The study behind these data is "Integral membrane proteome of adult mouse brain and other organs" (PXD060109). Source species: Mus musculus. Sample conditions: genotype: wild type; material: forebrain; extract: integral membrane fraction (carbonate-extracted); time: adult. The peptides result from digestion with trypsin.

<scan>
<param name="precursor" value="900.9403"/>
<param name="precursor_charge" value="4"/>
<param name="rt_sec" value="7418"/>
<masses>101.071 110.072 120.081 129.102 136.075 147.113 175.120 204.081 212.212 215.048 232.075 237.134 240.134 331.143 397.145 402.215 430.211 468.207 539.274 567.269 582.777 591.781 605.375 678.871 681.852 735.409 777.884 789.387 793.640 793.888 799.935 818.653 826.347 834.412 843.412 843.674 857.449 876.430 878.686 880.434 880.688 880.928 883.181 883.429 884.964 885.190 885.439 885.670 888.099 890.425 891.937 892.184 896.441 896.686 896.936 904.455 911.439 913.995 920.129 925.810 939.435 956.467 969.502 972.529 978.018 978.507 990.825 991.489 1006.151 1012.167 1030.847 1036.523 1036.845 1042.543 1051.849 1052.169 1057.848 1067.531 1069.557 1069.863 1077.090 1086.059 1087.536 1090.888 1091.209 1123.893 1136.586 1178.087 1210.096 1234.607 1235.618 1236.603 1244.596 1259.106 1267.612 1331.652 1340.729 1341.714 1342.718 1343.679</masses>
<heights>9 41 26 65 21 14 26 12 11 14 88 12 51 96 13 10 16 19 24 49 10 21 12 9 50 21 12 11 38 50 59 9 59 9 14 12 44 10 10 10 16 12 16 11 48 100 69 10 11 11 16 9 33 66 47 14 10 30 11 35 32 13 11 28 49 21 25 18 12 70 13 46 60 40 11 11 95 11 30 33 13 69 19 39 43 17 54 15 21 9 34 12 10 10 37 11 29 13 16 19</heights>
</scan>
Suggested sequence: AC(cam)VVHGSDLKDM(ox)TSEQLDEILRDHTEIVFAR (confidence 0.99)
Formula: C152H246N44O53S2; Calculated monoisotopic mass: 3599.7348 Da; Matched intensity: 54%; Cleavages seen: 21 of 30; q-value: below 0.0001; Protein: Sodium/potassium-transporting ATPase subunit alpha-2 (Atp1a2, Q6PIE5); Position in protein: 659-689; Order not shown by the fragments: G6-D8, L21-D23, H24-E26, I27-A30
Matched peaks: 101.071 Imm-Q, 110.072 Imm-H, 120.081 Imm-F, 175.120 y1, 204.081 a2, 232.075 b2, 237.134 int VH, 331.143 b3, 397.145 int HGSD, 402.215 a4, 430.211 b4, 539.274 a5, 567.269 b5, 582.777 b11-18(2+), 591.781 b11(2+), 605.375 y5, 678.871 y11(2+), 735.409 y12(2+), 799.935 y13(2+), 826.347 b8, 857.449 y14(2+), 883.181 y30(4+), 883.429 y30(4+)+i, 888.099 y22(3+), 896.441 precursor-18(4+), 896.686 precursor-17(4+), 896.936 precursor-17(4+)+i, 911.439 a9, 913.995 y15(2+), 925.810 y23(3+), 939.435 b9, 969.502 y16-17(2+), 972.529 y8, 978.018 y16(2+), 1012.167 y26(3+), 1042.543 y17(2+), 1057.848 y27(3+), 1067.531 b10, 1086.059 y18(2+), 1123.893 y29(3+), 1136.586 y19(2+), 1210.096 y20(2+), 1235.618 y21-64(2+), 1259.106 y21-17(2+), 1267.612 y21(2+), 1331.652 y22(2+)